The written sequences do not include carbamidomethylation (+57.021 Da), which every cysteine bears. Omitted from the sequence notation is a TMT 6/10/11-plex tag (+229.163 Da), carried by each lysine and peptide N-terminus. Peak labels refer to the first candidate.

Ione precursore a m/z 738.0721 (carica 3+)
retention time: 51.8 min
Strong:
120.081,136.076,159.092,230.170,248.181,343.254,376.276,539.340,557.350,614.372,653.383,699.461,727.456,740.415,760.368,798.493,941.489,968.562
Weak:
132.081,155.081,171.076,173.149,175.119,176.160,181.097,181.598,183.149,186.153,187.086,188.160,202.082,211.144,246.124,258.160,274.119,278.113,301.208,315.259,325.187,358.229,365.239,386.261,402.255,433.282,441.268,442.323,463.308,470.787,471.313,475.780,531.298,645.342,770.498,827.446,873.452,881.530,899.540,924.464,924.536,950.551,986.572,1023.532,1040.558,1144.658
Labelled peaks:
- 136.076: Y immonium
- 159.092: W immonium
- 202.082: int NS
- 230.170: intact tag
- 246.124: int SW-CO
- 274.119: int SW
- 278.113: int NY
- 315.259: a1
- 343.254: b1
- 376.276: y1
- 442.323: b2
- 539.340: y2
- 557.350: b3
- 614.372: b4
- 653.383: y3
- 699.461: a5
- 727.456: b5
- 740.415: y4
- 770.498: a6
- 798.493: b6
- 827.446: y5
- 881.530: b7-H2O
- 899.540: b7
- 924.464: y6-NH3
- 941.489: y6
- 968.562: b8-H2O
- 986.572: b8
- 1023.532: y7-NH3
- 1040.558: y7
Proposed peptide: LVDGLATSWVNSSNYK (99%)
PTMs: only the fixed ones | Molecular formula: C94[13C]8H160N22[15N]2O30 | Theoretical neutral mass: 2211.1941 Da | Error: +0.2 ppm | Matched intensity: 75% | Cleavages seen: 15 of 15 | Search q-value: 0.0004 | Precursor neutral mass: 2211.194 Da | Residues whose order the peaks leave open: none

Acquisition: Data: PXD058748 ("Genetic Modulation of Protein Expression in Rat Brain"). Organism(s): Rattus norvegicus. Conditions of this sample: material: whole brain. The digest was prepared with trypsin. Run on Orbitrap Fusion, fragmented with HCD.